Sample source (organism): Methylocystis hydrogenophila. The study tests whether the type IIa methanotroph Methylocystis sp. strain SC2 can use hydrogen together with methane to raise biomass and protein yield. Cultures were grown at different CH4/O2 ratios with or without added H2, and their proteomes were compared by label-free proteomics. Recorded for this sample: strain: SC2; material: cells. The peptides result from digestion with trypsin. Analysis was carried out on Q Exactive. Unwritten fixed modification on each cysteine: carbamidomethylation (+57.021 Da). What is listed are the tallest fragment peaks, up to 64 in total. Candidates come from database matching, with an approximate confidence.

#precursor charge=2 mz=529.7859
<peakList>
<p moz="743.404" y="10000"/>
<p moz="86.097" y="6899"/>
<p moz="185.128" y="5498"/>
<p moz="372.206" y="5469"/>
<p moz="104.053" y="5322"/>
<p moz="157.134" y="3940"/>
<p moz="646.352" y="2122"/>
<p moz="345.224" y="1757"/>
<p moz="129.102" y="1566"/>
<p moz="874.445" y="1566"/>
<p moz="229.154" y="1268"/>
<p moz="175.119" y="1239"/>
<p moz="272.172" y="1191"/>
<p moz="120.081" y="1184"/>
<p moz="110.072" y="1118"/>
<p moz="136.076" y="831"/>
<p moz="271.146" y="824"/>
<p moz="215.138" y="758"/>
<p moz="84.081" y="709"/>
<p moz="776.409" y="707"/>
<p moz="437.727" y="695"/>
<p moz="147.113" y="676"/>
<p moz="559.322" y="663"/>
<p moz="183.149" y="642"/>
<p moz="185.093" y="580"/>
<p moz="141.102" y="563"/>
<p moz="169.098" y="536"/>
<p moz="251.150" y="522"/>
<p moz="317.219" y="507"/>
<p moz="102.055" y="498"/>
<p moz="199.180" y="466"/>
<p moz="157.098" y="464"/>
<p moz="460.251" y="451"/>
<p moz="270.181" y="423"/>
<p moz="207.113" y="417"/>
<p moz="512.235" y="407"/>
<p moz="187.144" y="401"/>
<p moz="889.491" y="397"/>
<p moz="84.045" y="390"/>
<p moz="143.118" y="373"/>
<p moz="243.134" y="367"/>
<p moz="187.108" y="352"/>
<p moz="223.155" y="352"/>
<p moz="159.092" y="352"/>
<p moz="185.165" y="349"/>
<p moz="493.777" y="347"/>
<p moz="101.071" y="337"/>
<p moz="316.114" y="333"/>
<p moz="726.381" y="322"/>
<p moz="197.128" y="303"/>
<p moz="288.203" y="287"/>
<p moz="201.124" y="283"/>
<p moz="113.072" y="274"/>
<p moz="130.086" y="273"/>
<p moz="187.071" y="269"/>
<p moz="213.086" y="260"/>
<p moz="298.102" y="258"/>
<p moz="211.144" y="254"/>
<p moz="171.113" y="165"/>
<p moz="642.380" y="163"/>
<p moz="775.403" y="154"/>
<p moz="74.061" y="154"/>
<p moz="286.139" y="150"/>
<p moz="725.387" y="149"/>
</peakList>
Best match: ALMPSVDGLR
Confidence: highly likely
Other possibilities: AIMPSVDGLR [less likely]
Chemical formula: C45H79N13O14S | Theoretical neutral mass: 1057.5590 Da | Explained intensity: 69% | Bond coverage: 8 of 9
Fragment matches (best match): 86.097 = imm. L/I | 104.053 = imm. M | 143.118 = internal GL-CO | 157.098 = internal PS-CO | 157.134 = a2 | 169.098 = internal SV-H2O | 171.113 = internal GL | 175.119 = y1 | 185.093 = internal PS | 185.128 = b2 | 187.108 = internal SV | 286.139 = internal DGL | 288.203 = y2 | 345.224 = y3 | 372.206 = y7^2+ | 437.727 = y8^2+ | 460.251 = y4 | 559.322 = y5 | 646.352 = y6 | 725.387 = y7-H2O | 726.381 = y7-NH3 | 743.404 = y7 | 874.445 = y8